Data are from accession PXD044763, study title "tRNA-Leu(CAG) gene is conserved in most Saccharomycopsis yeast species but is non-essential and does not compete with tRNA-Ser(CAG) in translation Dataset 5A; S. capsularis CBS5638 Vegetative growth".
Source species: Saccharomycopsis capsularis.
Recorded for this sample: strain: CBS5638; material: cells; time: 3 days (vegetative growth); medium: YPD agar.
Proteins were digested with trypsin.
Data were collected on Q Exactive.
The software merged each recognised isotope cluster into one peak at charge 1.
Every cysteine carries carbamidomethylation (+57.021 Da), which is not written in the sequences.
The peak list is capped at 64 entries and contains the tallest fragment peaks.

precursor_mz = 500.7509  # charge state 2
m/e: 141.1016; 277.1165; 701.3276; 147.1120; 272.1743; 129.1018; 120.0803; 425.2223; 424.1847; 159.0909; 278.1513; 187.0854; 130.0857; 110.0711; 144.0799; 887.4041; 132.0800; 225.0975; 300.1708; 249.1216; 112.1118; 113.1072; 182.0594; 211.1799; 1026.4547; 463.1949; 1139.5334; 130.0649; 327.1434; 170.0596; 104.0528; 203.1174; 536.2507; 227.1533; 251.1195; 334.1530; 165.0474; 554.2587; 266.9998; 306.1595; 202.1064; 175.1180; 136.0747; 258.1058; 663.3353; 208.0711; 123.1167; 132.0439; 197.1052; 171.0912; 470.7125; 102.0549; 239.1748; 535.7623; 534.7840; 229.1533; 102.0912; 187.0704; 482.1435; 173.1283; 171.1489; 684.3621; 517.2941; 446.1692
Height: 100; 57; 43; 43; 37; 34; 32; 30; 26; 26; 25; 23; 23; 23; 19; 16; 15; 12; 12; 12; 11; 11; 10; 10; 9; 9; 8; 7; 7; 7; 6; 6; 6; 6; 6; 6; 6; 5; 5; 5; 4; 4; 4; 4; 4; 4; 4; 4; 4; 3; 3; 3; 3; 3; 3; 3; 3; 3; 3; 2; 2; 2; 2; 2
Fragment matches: y1 +K at 147.1120, y2 +M at 278.1513, y3 +F at 425.2223, y4 +E at 554.2587, y5 +F at 701.3276, y6 +W at 887.4041, b2 +LW at 300.1708, y1-18 at 129.1018, y1-17 at 130.0857, y4-18 at 536.2507, a2 at 272.1743, int. FEF at 424.1847, int. WFE at 463.1949, imm(E) at 102.0549, imm(M) at 104.0528, imm(F) at 120.0803, imm(W) at 159.0909
Likeliest peptide: LWFEFMK (confidence 0.99)
Theoretical neutral mass: 999.4888 Da
Mass error: -1.6 ppm
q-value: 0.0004
From protein: GTPase-activating protein (DASC09_012670, A0AAV5QGN5)
Protein positions: 229-235
Neutral mass: 999.487 Da
Residues whose order the peaks leave open: none